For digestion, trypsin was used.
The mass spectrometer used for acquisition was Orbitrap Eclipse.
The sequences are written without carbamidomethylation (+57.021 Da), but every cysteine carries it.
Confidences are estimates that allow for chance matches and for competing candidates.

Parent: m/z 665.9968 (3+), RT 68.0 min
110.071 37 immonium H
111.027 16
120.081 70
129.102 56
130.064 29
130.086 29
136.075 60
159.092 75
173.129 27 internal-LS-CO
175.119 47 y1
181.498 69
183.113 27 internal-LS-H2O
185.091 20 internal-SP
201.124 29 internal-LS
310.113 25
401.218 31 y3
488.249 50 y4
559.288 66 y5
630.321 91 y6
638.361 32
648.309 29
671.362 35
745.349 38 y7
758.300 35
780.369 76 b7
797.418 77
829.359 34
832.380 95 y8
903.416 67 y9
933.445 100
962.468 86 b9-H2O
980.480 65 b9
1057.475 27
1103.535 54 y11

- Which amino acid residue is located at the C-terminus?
  Residue: arginine (R).

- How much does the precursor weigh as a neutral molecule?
  It is 1994.969 Da, since (m/z − 1.00728) × 3 gives that value.

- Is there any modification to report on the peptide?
  No modifications to list.

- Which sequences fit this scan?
  SEHAQNLLSLASDAASPER - 99%